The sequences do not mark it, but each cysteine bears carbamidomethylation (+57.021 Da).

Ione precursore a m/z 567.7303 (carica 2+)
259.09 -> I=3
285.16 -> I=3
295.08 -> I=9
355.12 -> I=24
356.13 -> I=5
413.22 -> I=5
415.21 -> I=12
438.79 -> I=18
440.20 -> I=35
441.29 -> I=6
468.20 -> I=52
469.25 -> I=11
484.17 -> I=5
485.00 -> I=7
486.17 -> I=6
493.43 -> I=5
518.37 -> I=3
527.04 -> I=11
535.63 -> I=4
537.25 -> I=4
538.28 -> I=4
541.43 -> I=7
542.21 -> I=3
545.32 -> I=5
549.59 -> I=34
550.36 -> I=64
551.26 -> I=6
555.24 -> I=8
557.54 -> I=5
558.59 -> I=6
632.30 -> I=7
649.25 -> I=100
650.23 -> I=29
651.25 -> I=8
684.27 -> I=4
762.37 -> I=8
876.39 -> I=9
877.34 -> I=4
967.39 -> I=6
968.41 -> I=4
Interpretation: EENLSM(+15.99)HQM
How sure: 98%
Other possibilities: none in contention
Chemical formula: C44H71N13O18S2; Calculated mass: 1133.4481 Da; Mass error: -1.8 ppm; Matched intensity: 51%; Bonds covered: 4 of 8; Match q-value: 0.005; Observed mass: 1133.446 Da
Peak labels: b2+ = 259.09 | b3-H2O+ = 355.12 | y3+ = 415.21 | y7++ = 438.79 | b4-H2O+ = 468.20 | b5-H2O+ = 555.24 | y5-NH3+ = 632.30 | y5+ = 649.25 | y5+ isotope = 650.23 | y6+ = 762.37 | y7+ = 876.39 | y7+ isotope = 877.34 | b8-H2O+ = 967.39

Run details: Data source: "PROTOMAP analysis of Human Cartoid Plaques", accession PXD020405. Material from Homo sapiens was analysed. Experimental condition: material: carotid atherosclerotic plaque tissue; clinical group: carotid atherosclerosis; method: SDS-PAGE in-gel tryptic digest, label-free LC-MS/MS; fraction: gel band 14. Protease used: trypsin. Acquired with CID fragmentation. Fragment masses are of low resolution, good to about 0.5 m/z.